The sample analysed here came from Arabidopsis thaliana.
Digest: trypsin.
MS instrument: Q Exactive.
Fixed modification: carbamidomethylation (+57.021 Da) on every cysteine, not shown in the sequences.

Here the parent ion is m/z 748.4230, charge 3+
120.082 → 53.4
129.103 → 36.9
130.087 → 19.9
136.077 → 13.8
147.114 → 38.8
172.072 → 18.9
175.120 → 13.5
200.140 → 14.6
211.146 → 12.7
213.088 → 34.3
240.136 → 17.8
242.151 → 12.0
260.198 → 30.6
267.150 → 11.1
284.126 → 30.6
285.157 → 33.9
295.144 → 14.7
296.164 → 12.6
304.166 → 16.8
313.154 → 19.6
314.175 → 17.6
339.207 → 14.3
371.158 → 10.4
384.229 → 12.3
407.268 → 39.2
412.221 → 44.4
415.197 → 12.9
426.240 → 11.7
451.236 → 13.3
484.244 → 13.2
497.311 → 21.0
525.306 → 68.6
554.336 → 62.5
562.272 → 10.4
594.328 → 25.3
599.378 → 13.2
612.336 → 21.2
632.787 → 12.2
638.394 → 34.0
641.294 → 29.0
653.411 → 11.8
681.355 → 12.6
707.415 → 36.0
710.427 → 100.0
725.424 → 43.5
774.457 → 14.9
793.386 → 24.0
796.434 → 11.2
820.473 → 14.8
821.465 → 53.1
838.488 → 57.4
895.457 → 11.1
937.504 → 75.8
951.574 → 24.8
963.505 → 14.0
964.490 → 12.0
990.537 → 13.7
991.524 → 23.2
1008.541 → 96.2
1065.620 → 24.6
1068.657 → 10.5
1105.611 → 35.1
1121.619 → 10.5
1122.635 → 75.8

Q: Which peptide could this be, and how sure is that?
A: IPTNVLSPDAIGNLQGVFFLK (prob. 0.99)

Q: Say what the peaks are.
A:
147.11 → y1
260.20 → y2
407.27 → y3
554.34 → y4
653.41 → y5
710.43 → y6
838.49 → y7
951.57 → y8
1065.62 → y9
1122.64 → y10
211.15 → b2
426.24 → b4
525.31 → b5
638.39 → b6
725.42 → b7
937.50 → b9
1008.54 → b10
1121.62 → b11
129.10 → y1-H2O
130.09 → y1-NH3
821.47 → y7-NH3
1105.61 → y10-NH3
707.42 → b7-H2O
990.54 → b10-H2O
991.52 → b10-NH3
497.31 → a5
172.07 → int(GN)
213.09 → int(PD)
242.15 → int(LQ)
267.15 → int(FF-CO)
284.13 → int(PDA)
285.16 → int(IGN)
295.14 → int(FF)
304.17 → int(GVF)
313.15 → int(PTN)
371.16 → int(SPDA)
412.22 → int(PTNV)
451.24 → int(GVFF)
612.34 → int(PTNVLS)
120.08 → Imm-F